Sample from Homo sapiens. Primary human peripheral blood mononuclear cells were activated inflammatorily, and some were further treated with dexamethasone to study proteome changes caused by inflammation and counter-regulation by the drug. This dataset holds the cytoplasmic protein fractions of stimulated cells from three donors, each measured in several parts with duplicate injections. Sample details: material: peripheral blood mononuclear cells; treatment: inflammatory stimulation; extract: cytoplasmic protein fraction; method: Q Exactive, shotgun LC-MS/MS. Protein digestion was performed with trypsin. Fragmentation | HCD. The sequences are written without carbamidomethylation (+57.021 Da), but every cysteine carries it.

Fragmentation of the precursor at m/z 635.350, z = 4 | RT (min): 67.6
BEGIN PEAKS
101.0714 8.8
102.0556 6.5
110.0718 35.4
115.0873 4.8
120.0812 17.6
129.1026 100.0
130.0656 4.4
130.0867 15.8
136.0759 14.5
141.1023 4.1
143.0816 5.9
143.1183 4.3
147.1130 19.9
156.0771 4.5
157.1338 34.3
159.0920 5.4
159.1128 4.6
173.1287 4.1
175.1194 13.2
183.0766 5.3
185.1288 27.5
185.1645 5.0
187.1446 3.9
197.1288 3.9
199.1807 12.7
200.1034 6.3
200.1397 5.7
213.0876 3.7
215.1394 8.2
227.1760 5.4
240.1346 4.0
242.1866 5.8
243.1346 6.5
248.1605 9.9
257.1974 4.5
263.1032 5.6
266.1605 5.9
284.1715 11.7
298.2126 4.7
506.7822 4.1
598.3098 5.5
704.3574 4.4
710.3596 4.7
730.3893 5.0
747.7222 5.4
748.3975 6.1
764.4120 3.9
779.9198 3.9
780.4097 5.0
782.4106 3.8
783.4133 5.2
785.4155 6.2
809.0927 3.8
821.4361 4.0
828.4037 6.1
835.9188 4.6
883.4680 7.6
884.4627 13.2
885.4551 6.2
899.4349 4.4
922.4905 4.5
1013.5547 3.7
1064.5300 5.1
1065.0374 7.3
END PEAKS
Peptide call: IALLEEAKKKKEEEATEWQHK
Probability correct: 90%
Matched intensity: 55%; Cleavages seen: 10 of 20; Protein: Radixin (RDX, P35241); Position in protein: 428-448; Species: Homo sapiens; Measured neutral mass: 2537.371 Da; Order taken from the database: E5-K8, K9-E14, T16-E17, W18-Q19
Interpreted peaks:
ion	m/z
y1-H2O	129.1026
imm H	110.0718
a2	157.1338
b2	185.1288
y1	147.1130
y1-NH3	130.0867
y2	284.1715
imm Q	101.0714
y17++ M+1	1065.0374
imm E	102.0556
y19+++	785.4155
y6	828.4037
y2-H2O	266.1605
y4	598.3098
imm W	159.0920
y18+++	747.7222
y17++	1064.5300
b3	298.2126
y13++	835.9188
y7	899.4349
y20+++	809.0927